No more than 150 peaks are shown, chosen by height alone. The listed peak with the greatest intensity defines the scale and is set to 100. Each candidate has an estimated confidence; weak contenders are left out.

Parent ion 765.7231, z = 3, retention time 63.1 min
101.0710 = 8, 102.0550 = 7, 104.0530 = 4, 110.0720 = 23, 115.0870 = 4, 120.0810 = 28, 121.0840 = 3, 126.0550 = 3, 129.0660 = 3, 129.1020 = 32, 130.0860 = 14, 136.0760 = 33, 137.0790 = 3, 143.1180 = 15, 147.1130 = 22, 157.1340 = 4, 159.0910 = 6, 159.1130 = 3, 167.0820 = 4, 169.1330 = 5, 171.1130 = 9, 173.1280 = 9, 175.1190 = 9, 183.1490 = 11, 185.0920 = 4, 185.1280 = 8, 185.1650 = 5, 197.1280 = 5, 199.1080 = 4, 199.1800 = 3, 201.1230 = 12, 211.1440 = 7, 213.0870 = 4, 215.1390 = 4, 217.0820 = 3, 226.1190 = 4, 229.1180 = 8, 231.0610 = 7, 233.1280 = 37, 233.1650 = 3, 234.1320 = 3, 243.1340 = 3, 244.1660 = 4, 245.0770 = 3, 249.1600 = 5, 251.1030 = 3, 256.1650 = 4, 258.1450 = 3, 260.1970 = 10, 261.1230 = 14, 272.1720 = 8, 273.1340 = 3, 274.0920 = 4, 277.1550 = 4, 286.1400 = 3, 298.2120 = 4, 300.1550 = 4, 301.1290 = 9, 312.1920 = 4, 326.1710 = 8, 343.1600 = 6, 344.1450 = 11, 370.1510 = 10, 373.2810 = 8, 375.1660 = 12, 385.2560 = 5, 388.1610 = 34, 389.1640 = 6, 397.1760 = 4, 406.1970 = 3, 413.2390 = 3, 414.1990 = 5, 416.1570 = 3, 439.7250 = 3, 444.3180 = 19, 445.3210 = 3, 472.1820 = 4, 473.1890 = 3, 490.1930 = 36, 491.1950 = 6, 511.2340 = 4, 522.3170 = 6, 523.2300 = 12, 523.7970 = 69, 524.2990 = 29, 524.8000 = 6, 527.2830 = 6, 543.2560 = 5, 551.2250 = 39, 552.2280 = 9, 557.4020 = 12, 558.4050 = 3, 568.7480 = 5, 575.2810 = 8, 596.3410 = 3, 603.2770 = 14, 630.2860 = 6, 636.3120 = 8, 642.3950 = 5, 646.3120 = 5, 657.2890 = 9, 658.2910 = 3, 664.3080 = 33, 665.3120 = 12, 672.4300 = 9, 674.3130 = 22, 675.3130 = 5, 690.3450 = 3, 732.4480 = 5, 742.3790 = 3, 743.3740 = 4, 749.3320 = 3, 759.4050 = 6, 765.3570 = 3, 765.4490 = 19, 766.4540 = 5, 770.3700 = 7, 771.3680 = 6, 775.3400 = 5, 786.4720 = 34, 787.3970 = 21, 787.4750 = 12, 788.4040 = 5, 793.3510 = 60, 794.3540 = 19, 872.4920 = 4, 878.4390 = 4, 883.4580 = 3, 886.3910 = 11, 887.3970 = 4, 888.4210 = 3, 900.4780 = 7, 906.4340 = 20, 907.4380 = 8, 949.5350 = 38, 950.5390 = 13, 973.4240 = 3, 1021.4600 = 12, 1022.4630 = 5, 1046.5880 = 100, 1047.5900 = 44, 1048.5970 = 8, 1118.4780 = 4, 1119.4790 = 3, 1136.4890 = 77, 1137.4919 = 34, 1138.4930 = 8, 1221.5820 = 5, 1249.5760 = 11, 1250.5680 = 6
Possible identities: {"YSHYIEIDDIPYNDIALLK": "confident"}
PTMs: none
Chemical formula: C107H159N23O33
Calculated monoisotopic mass: 2294.1471 Da
Mass error: +0.2 ppm
Bond coverage: 17 of 18
Measured neutral mass: 2294.147 Da
Ions assigned:
147.1130: y1+
260.1970: y2+
373.2810: y3+
444.3180: y4+
557.4020: y5+
672.4300: y6+
786.4720: y7+
949.5350: y8+
1046.5880: y9+
523.7970: y9++
251.1030: b2+
388.1610: b3+
551.2250: b4+
664.3080: b5+
793.3510: b6+
397.1760: b6++
906.4340: b7+
1021.4600: b8+
511.2340: b8++
1136.4890: b9+
568.7480: b9++
1249.5760: b10+
129.1020: y1-H2O+
130.0860: y1-NH3+
370.1510: b3-H2O+
775.3400: b6-H2O+
888.4210: b7-H2O+
1118.4780: b9-H2O+
523.2300: a4+
636.3120: a5+
765.3570: a6+
878.4390: a7+
1221.5820: a10+
157.1340: internal-IA-CO
183.1490: internal-IP-CO
185.1280: internal-IA
201.1230: internal-ID-CO
211.1440: internal-IP
215.1390: internal-IE-CO
229.1180: internal-ID
231.0610: internal-DD
233.1280: internal-PY-CO
243.1340: internal-IE
249.1600: internal-YI-CO
261.1230: internal-PY
273.1340: internal-HY-CO
277.1550: internal-YI
298.2120: internal-IAL
300.1550: internal-DIA
301.1290: internal-HY
326.1710: internal-DIP
343.1600: internal-NDI
344.1450: internal-IDD
375.1660: internal-PYN
406.1970: internal-YIE
413.2390: internal-DIAL
414.1990: internal-NDIA
473.1890: internal-EIDD
490.1930: internal-PYND
543.2560: internal-HYIE
603.2770: internal-PYNDI
674.3130: internal-PYNDIA
102.0550: imm(E)
110.0720: imm(H)
136.0760: imm(Y)
137.0790: imm(Y) 13C
234.1320: internal-PY-CO 13C
389.1640: b3+ 13C
445.3210: y4+ 13C
491.1950: internal-PYND 13C
524.2990: y9++ 13C
524.8000: y9++ 13C2
552.2280: b4+ 13C
558.4050: y5+ 13C
665.3120: b5+ 13C
675.3130: internal-PYNDIA 13C
787.4750: y7+ 13C
794.3540: b6+ 13C
907.4380: b7+ 13C
950.5390: y8+ 13C
1022.4630: b8+ 13C
1047.5900: y9+ 13C
1048.5970: y9+ 13C2
1119.4790: b9-H2O+ 13C
1137.4919: b9+ 13C
1138.4930: b9+ 13C2

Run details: The sample was digested using trypsin. The experiment used Q Exactive HF-X as its mass spectrometer.